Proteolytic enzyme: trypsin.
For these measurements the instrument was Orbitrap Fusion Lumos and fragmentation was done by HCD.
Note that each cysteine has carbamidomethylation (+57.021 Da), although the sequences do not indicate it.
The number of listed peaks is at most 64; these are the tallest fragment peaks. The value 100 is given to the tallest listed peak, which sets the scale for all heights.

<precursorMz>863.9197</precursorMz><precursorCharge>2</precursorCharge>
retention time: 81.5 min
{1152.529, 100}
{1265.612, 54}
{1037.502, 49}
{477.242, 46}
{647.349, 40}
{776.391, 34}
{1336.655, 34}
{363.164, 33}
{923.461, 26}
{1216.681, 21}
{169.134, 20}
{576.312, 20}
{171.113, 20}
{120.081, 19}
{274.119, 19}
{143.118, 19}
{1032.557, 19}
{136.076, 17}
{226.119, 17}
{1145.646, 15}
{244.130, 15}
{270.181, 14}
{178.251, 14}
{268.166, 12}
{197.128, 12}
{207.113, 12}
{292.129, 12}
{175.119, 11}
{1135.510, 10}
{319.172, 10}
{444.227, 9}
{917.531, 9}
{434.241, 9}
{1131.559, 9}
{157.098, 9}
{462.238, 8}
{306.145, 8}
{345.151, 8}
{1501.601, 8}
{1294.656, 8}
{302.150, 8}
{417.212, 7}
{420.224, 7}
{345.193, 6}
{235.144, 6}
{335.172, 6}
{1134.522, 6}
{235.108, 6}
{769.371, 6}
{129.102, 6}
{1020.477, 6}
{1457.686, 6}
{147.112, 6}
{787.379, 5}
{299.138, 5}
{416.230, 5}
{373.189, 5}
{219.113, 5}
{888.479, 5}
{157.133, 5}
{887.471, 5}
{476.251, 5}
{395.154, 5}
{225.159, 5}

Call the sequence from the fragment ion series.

The precursor m/z of 863.9197 at charge 2+ translates to a neutral mass of 1725.825 Da.

y ladder as read from the C-terminus, with water plus a proton (19.018) as the base:
y1 175.119: +156.101 = R
y3 319.172: +144.053 = possibly G + S
y4 420.224: +101.052 = T
y5 477.242: +57.018 = G
y6 576.312: +99.070 = V
y7 647.349: +71.037 = A
y8 776.391: +129.042 = E
y9 923.461: +147.070 = F
y10 1037.502: +114.041 = N
y11 1152.529: +115.027 = D
y12 1265.612: +113.083 = L/I
y13 1336.655: +71.043 = A
Remaining mass between the last y ion and MH+: 390.18 = a stretch of undetermined residues

With a proton (1.007) as the starting point, the b ladder from the N-terminus reads:
b(n) 157.098: +156.091 = possibly R, or G + V
b(n) 244.130: +87.032 = S
b(n) 462.238: +218.108 = possibly A + F

The complement of y 1336.655 lies 147.05 from b 244.130: F

What the steps support is [156.091 Da]SFALDNFEAVGT[144.053 Da]R; they leave the rest open. I and L are not distinguished.

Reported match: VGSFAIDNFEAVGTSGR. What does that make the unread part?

VG accounts for the 156.091 gap (calc. 156.090).
SG accounts for the 144.053 gap (calc. 144.053).
The peptide's calculated mass is 1725.832 Da.

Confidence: 99%
Labelled peaks: y11 1152.529 | y12 1265.612 | y10 1037.502 | y5 477.242 | y7 647.349 | y8 776.391 | y13 1336.655 | int GSFA 363.164 | y9 923.461 | y6 576.312 | int AV 171.113 | Imm-F 120.081 | int GSF-H2O 274.119 | int AV-CO 143.118 | b3-H2O 226.119 | b3 244.130 | int SF-CO 207.113 | int GSF 292.129 | y1 175.119 | y11-NH3 1135.510 | y3 319.172 | b5-H2O 444.227 | a5 434.241 | b2 157.098 | b5 462.238 | int SFA 306.145 | y3-NH3 302.150 | y4 420.224 | b11-NH3 1134.522 | int SF 235.108 | a2 129.102 | y10-NH3 1020.477 | b4-H2O 373.189 | int FA 219.113